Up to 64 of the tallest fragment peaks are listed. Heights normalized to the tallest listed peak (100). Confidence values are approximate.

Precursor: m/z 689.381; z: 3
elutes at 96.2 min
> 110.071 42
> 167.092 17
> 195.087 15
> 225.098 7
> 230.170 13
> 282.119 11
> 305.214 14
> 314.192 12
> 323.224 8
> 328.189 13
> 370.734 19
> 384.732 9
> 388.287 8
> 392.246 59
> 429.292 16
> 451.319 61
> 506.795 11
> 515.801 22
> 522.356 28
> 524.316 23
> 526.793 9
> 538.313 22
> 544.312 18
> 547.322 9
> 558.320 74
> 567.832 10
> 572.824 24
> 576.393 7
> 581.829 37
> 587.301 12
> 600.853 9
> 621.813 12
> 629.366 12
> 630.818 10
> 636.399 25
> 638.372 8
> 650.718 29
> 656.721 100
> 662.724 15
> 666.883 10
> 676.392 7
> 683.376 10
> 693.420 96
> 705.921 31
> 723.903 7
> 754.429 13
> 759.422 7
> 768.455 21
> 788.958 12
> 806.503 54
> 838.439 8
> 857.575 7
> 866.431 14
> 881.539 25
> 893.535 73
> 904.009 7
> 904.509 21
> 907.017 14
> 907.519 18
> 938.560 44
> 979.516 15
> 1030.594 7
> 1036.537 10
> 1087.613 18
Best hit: [TMTpro]-SPS[Phospho]PLLGHSLGNAK[TMTpro]
Assignment confidence: 99%
Not ruled out: n/a
Calculated monoisotopic mass: 2065.1218 Da
Explained intensity: 77%
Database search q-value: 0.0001
Neutral mass: 2065.121 Da
Fragment assignments:
  451.32 y(1)
  522.36 y(2)
  636.40 y(3)
  693.42 y(4)
  806.50 y(5)
  893.54 y(6)
  1030.59 y(7)
  515.80 y(7) 2+
  1087.61 y(8)
  544.31 y(8) 2+
  600.85 y(9) 2+
  705.92 y(11) 2+
  392.25 b(1)
  866.43 b(5)
  979.52 b(6)
  1036.54 b(7)
  587.30 b(8) 2+
  630.82 b(9) 2+
  676.39 y(4)-NH3
  506.80 y(7)-H2O 2+
  788.96 y(13)-H3PO4 2+
  558.32 b(3)-H3PO4
  768.46 b(5)-H3PO4
  881.54 b(6)-H3PO4
  938.56 b(7)-H3PO4
  538.31 b(8)-H3PO4 2+
  581.83 b(9)-H3PO4 2+
  621.81 b(9)-H2O 2+
  638.37 b(10)-H3PO4 2+
  666.88 b(11)-H3PO4 2+
  723.90 b(12)-H3PO4 2+
  759.42 b(13)-H3PO4 2+
  838.44 a(5)
  656.72 precursor-H3PO4 3+
  683.38 precursor-H2O 3+
  167.09 GH-CO internal
  195.09 GH internal
  225.10 HS internal
  282.12 GHS internal
  110.07 H immonium
  305.21 cleaved tag

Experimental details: Conditions of this sample: fraction: 1. The enzyme used for digestion was trypsin. Fragmented by HCD.